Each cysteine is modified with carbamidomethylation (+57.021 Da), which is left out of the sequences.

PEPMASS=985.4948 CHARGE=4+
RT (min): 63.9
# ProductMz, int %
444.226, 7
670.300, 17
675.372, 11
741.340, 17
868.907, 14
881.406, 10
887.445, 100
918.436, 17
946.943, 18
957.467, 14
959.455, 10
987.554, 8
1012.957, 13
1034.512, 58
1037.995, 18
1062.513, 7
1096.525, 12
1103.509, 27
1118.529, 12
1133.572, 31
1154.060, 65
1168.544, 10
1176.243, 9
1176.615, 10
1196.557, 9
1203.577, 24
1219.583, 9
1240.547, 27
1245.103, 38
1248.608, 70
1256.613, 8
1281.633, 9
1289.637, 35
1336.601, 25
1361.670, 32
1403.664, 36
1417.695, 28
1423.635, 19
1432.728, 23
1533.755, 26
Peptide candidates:
1) VAIMGVGGLGHLAIQFAHAMGCDVTAIDVFPDKEAEAK: very likely
Chemical formula: C174H276N46O52S3; Monoisotopic mass: 3937.9529 Da; Precursor error: -0.7 ppm; Explained intensity: 49%; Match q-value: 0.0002; Residues the ladder does not order: V1-D23, V24-T25, P31-D32, K33-K38
Matched peaks: 887.445: y8, 1248.608: y11, 1154.060: b23 2+, 1034.512: y9, 1245.103: b25-H2O 2+, 1289.637: b26 2+, 1133.572: y10, 1432.728: y13, 670.300: PDKEAE internal, 675.372: y6, 444.226: y8 2+

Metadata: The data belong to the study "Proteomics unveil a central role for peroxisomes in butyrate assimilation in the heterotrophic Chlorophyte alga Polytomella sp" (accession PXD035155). In terms of species, the sample is from Polytomella sp. SAG 198.80. Experimental condition: strain: SAG 198.80; material: cells; medium: HBP medium with butyrate (1 gC/L); time: exponential growth phase. The proteins underwent trypsin digestion. MS/MS acquired on Q Exactive HF.